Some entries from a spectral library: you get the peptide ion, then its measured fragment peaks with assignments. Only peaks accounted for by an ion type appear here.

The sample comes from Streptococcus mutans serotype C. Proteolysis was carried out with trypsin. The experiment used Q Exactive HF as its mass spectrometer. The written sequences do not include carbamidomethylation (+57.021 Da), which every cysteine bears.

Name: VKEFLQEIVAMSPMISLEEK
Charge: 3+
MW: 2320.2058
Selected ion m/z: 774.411
              peak_mz    relative abundance                   Ion
=================================================================
              171.113                    46           internal VA
              201.106                   123        internal PM-CO
              201.124                    66           internal IS
              203.085                    81           internal AM
              215.140                    92        internal EI-CO
              228.170                    79                    b2
              229.099                   170           internal PM
              242.151                    84           internal LQ
              243.133                    47           internal EI
              258.109                    90           internal QE
              258.145                   128                y2-H2O
              276.156                   105                    y2
              316.134                    77          internal MSP
              342.186                    78          internal PMI
              371.191                    47          internal LQE
              387.189                   104                y3-H2O
              429.219                    97             b7-NH3 2+
              473.750                   199                 y8 2+
              518.283                   193                    y4
              605.314                   435                    y5
              617.363                    87                    b5
              671.346                    47       internal PMISLE
              718.397                   341                    y6
              745.416                   109                    b6
              849.443                   223                    y7
              874.466                   341                    b7
              946.492                   999                    y8
              987.553                   354                    b8
             1033.524                   482                    y9
             1086.614                   178                    b9
             1157.658                   189                   b10
             1164.562                   247                   y10
             1235.586                   217                   y11
             1334.655                    91                   y12
$$$$
Confidence in the match: 99%

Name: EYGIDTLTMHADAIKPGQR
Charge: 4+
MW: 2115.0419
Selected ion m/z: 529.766
              peak_mz    relative abundance                   Ion
=================================================================
              175.119                   266                    y1
              265.118                   372                    a2
              275.100                   217                b2-H2O
              457.251                   999                    y4
              546.796                   294                y10 2+
              585.345                   219                    y5
              612.322                   117                y11 2+
              662.844                   202                y12 2+
              769.468                   133                    y7
              884.495                   234                    y8
              955.535                   315                    y9
             1092.590                   137                   y10
$$$$
Confidence in the match: 99%

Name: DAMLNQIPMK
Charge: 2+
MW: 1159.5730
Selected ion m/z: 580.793
              peak_mz    relative abundance                   Ion
=================================================================
               84.045                    43        immonium Q-NH3
               84.081                   119        immonium K-NH3
               86.097                   319          immonium L/I
               88.040                    40                    a1
              101.071                    47            immonium Q
              104.053                   727            immonium M
              129.102                   150                y1-H2O
              130.086                    62                y1-NH3
              147.113                   196                    y1
              159.076                   303                    a2
              187.071                   305                    b2
              201.105                    77        internal PM-CO
              217.137                   167        internal ML-CO
              229.100                    99           internal PM
              243.108                   169           internal NQ
              245.131                    47           internal ML
              278.153                   114                    y2
              318.111                   203                    b3
              356.192                   215          internal LNQ
              375.205                   999                    y3
              487.234                    53         internal MLNQ
              488.291                    97                    y4
              713.364                    54                y6-NH3
              730.391                   307                    y6
              843.475                   273                    y7
              974.521                    68                    y8
$$$$
Confidence in the match: 99%

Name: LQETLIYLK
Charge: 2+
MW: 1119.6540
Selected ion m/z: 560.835
              peak_mz    relative abundance                   Ion
=================================================================
               84.045                    43        immonium E-H2O
               84.081                    72        immonium K-NH3
               86.097                   999          immonium L/I
              102.055                    31            immonium E
              129.102                   115                y1-H2O
              130.086                    59                y1-NH3
              136.076                    50            immonium Y
              147.113                   137                    y1
              215.139                    37           internal TL
              225.123                   105                b2-NH3
              242.149                   164                    b2
              249.159                    29        internal IY-CO
              258.108                    28           internal QE
              260.197                    96                    y2
              277.154                    42           internal IY
              326.170                    61      internal ETL-H2O
              328.222                    38          internal TLI
              344.181                    74          internal ETL
              423.260                   211                    y3
              455.213                    59                b4-NH3
              457.265                    56         internal ETLI
              495.287                    76             y8-H2O 2+
              536.344                   104                    y4
              568.298                    49                b5-NH3
              649.428                    44                    y5
              750.476                    90                    y6
              861.505                    35                y7-H2O
              879.518                   202                    y7
              990.548                    76                y8-NH3
             1007.570                    31                    y8
$$$$
Confidence in the match: 99%